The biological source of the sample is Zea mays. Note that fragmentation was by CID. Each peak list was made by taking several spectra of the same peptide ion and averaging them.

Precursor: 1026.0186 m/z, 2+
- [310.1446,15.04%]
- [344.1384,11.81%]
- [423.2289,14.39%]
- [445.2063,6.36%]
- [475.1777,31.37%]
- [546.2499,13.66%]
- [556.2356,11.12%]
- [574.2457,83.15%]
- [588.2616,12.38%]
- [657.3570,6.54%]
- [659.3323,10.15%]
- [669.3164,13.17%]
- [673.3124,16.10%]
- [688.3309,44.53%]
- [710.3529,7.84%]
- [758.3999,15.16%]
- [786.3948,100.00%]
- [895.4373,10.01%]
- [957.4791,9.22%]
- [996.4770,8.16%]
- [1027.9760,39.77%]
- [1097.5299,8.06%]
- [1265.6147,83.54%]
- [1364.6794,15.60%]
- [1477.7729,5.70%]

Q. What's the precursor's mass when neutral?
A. Take the m/z, subtract 1.00728, multiply what remains by 2, and you get 2050.023 Da.

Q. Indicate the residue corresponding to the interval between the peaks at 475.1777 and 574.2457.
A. Gap of 99.0680 observed, consistent with residue mass 99.0684 for valine (V).

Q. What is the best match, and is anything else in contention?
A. EVDMVIVPATTGQMGVLPGH
Chance of being right: 0.99

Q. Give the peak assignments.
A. y3 310.1446, b3 344.1384, y4 423.2289, int(VDMV) 445.2063, b4 475.1777, a5 546.2499, b5-H2O 556.2356, b5 574.2457, b6-H2O 669.3164, y7 710.3529, a7 758.3999, b7 786.3948, y9 895.4373, y10 996.4770, y11 1097.5299, y13 1265.6147, y14 1364.6794, y15 1477.7729